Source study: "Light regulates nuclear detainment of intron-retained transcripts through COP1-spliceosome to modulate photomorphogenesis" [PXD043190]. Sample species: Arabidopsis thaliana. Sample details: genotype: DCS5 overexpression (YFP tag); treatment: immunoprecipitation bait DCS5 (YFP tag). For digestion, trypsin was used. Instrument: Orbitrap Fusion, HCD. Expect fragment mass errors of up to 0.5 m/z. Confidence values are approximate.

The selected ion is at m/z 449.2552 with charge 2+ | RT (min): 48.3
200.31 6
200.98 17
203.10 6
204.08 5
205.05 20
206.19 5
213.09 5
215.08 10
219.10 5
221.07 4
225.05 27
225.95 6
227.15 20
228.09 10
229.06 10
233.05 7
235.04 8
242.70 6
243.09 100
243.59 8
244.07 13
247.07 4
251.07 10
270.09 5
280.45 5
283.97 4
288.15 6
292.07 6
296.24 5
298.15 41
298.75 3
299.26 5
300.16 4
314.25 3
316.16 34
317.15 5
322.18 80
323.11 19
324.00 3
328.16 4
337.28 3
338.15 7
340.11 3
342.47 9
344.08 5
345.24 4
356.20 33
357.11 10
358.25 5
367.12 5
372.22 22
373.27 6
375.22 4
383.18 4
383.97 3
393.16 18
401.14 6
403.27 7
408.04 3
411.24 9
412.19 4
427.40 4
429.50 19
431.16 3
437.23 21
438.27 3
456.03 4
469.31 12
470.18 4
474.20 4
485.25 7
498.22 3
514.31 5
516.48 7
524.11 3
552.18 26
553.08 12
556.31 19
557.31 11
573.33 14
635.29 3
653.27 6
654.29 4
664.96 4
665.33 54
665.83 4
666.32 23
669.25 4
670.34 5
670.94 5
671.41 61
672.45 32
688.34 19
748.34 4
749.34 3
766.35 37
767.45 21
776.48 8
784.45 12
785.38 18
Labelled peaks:
m/z 243.09: y2
m/z 671.41: y6
m/z 356.20: y3
m/z 672.45: y6 M+1
m/z 227.15: b2
m/z 556.31: y5
m/z 784.45: y7
m/z 469.31: y4
m/z 357.11: y3 M+1
m/z 411.24: b4-H2O
m/z 338.15: y3-H2O
m/z 470.18: y4 M+1
m/z 314.25: a3
Possible identities: {"LIDSIISH": 0.99}
Modifications: none
Chemical formula: C40H68N10O13
Precursor error: -1.0 ppm
Share of listed intensity explained: 26%
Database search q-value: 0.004
Cleavage: one end was not made by the enzyme
Order taken from the database: S7-H8